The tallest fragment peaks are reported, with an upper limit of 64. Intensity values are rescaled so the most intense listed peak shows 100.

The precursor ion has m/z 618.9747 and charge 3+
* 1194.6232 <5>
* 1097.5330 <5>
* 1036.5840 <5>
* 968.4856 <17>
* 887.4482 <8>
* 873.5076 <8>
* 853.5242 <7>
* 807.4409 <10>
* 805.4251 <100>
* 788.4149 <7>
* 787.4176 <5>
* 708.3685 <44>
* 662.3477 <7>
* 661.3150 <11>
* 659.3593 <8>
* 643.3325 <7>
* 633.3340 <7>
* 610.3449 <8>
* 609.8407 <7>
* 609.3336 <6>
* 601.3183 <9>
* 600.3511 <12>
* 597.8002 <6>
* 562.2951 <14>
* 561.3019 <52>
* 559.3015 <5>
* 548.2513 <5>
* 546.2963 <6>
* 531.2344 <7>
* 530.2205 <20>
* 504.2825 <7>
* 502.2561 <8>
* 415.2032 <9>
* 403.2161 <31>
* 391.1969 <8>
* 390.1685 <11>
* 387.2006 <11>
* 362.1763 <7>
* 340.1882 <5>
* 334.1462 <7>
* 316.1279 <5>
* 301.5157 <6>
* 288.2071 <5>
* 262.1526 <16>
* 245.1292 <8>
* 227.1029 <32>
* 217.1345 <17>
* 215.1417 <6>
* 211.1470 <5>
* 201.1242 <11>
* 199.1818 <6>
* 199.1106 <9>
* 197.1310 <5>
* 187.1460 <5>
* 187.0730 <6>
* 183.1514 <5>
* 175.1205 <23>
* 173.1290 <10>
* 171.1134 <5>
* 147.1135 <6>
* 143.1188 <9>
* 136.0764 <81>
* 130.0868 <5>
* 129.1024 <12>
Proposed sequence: EGFVDLPEYPFGLESR (prob. 0.99)
Modified residues: none
Intensity explained: 67%
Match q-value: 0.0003
From protein: S-methylmethionine--homocysteine S-methyltransferase BHMT2 (BHMT2, Q9H2M3)
Protein's organism: Homo sapiens
Residues the ladder does not order: E1-G2, V4-L6
Identified fragments:
805.4251 → y7
136.0764 → Imm-Y
561.3019 → y5
708.3685 → y6
227.1029 → internal PE
403.2161 → y7++
175.1205 → y1
530.2205 → b5-H2O
968.4856 → y8
262.1526 → y2
661.3150 → b6
390.1685 → internal PEY
199.1106 → internal PE-CO
143.1188 → internal GL-CO
415.2032 → b4-H2O
391.1969 → y3
245.1292 → y2-NH3
504.2825 → y4
334.1462 → b3
362.1763 → internal FVD
187.0730 → b2
597.8002 → y10++
183.1514 → internal LP-CO
316.1279 → b3-H2O
1097.5330 → y9
211.1470 → internal LP
787.4176 → y7-H2O
171.1134 → internal GL
340.1882 → internal LPE

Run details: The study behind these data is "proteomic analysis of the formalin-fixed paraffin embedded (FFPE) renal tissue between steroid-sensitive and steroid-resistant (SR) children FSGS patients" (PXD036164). Sample source (organism): Homo sapiens. Recorded for this sample: material: kidney biopsy, formalin-fixed paraffin-embedded; clinical group: focal segmental glomerulosclerosis (children). The enzyme used for digestion was trypsin. Instrument = Q Exactive HF; fragmentation = HCD.